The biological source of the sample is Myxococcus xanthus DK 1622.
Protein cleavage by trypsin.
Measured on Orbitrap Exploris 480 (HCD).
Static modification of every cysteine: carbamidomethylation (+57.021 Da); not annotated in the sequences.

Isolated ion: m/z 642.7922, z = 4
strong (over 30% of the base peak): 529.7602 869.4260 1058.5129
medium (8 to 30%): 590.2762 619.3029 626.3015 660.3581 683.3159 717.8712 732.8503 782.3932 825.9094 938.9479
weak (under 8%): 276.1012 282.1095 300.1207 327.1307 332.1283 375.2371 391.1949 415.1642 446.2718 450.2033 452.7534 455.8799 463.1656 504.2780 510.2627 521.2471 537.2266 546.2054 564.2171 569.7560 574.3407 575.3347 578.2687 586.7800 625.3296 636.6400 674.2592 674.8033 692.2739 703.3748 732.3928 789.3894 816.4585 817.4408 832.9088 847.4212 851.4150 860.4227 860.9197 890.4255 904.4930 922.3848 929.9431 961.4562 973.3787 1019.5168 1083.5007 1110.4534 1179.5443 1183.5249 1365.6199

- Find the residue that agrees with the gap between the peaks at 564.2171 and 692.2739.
  gap=128.0568; residue=glutamine (Q); residue mass=128.0586

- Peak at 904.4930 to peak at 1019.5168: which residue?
  The interval measures 115.0238 and matches aspartate (D), residue mass 115.0269.

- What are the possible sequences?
  MAEMTQPDSIVWCDGSEAEKKR (99%)

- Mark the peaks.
  904.4930 y8 | 452.7534 y8++ | 1019.5168 y9 | 510.2627 y9++ | 1179.5443 y10 | 590.2762 y10++ | 1365.6199 y11 | 683.3159 y11++ | 455.8799 y11+++ | 732.8503 y12++ | 789.3894 y13++ | 832.9088 y14++ | 890.4255 y15++ | 938.9479 y16++ | 626.3015 y16+++ | 332.1283 b3 | 463.1656 b4 | 564.2171 b5 | 692.2739 b6 | 674.8033 y11-NH3++ | 929.9431 y16-H2O++ | 546.2054 b5-H2O | 674.2592 b6-H2O | 973.3787 b9-H2O | 282.1095 internal PDS-H2O | 300.1207 internal PDS
Probable second peptide in the scan: GMSSEDARFELEQATVR/3 at m/z 642.64, with 276.1012 b3 | 375.2371 y3 | 446.2718 y4 | 703.3748 y6 | 816.4585 y7 | 1110.4534 b10